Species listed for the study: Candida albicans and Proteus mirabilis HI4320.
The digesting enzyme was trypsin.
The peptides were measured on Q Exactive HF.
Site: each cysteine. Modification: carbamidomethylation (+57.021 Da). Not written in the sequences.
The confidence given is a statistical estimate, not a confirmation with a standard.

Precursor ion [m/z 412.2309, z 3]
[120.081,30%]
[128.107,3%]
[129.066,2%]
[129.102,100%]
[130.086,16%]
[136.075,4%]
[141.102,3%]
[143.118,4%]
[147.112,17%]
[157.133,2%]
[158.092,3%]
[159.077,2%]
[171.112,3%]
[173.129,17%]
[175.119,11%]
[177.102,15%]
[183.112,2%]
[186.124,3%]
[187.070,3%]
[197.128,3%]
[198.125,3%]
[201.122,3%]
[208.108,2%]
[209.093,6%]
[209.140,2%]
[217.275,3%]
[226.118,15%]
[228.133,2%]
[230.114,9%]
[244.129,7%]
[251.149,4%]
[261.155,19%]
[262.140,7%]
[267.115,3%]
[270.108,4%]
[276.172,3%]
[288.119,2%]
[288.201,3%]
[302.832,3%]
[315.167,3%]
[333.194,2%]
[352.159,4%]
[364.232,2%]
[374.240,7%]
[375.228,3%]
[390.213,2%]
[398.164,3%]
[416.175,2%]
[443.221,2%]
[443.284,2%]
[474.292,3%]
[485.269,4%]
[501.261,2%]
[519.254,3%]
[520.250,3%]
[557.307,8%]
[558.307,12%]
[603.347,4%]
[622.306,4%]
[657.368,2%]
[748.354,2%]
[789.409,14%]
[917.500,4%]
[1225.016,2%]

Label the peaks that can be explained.
129.102 → y1-H2O
120.081 → imm F
261.155 → y2
147.112 → y1
130.086 → y1-NH3
789.409 → y7
244.129 → y2-NH3
374.240 → y3
603.347 → y5
917.500 → y8
143.118 → a2
485.269 → y4-NH3
270.108 → int(GET-H2O)
315.167 → int(KGE)
171.112 → b2
416.175 → int(GETQ)
390.213 → int(GFKG)
288.119 → int(GET)
333.194 → int(GFK)

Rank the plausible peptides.
IGFKGETQINK
ID confidence: 0.99

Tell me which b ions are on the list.
b2.

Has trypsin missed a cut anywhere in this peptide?
Missed cleavage count: 1; located after K4.